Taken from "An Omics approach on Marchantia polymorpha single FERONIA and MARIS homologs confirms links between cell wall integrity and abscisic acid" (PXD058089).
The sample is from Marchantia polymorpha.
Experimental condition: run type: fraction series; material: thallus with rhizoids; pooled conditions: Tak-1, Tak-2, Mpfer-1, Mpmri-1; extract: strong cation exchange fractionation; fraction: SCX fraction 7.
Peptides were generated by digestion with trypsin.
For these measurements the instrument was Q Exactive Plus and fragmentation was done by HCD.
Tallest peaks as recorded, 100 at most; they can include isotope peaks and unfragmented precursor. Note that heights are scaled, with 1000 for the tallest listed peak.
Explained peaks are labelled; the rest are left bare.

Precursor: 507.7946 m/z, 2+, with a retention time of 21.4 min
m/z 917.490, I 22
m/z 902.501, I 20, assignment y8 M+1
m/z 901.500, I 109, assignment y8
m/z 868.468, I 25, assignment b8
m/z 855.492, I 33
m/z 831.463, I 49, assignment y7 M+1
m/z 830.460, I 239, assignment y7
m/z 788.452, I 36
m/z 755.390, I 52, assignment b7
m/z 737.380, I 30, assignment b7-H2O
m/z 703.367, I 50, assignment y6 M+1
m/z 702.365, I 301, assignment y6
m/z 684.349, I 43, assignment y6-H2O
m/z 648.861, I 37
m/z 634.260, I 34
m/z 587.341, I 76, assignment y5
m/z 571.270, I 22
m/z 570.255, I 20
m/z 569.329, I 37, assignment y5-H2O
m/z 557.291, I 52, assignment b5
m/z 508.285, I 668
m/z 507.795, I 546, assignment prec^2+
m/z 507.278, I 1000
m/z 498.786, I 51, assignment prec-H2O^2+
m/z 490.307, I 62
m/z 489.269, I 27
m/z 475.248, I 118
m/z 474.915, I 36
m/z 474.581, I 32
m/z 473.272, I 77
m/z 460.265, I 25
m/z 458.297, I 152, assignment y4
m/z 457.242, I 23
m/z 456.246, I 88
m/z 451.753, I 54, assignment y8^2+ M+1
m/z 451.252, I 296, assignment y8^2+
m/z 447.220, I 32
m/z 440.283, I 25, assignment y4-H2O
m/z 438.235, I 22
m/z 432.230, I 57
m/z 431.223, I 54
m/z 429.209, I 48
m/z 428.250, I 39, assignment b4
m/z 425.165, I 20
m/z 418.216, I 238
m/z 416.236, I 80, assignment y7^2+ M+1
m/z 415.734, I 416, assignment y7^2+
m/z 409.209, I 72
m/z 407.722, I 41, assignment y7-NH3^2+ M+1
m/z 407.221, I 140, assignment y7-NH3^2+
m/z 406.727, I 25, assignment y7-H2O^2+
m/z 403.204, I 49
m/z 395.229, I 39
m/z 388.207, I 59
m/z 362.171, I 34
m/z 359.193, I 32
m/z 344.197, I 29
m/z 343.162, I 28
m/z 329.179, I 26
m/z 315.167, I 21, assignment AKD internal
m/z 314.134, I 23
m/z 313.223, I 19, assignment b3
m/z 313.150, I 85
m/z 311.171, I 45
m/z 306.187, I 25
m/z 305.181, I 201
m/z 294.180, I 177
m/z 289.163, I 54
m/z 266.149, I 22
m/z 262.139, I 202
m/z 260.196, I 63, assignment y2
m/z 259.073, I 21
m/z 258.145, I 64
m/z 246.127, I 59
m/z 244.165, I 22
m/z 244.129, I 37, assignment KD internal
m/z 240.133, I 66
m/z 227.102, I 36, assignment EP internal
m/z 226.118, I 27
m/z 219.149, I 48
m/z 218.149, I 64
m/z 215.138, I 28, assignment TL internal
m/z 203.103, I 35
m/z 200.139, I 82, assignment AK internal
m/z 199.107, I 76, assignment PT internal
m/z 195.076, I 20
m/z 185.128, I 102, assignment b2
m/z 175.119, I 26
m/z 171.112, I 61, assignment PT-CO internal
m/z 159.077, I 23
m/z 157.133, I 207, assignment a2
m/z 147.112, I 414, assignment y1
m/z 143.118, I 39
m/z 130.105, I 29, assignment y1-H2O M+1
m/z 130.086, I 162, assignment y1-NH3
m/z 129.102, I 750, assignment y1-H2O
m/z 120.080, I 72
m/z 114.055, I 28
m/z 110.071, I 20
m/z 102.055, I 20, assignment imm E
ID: LAKDEPTLK, probability 0.99
Elemental formula: C45H79N11O15; Error: -1.0 ppm; Protein match: Lipoyl synthase, mitochondrial (AXG93_3444s1010, A0A176W051); Residues: 45-53; Precursor neutral mass: 1013.575 Da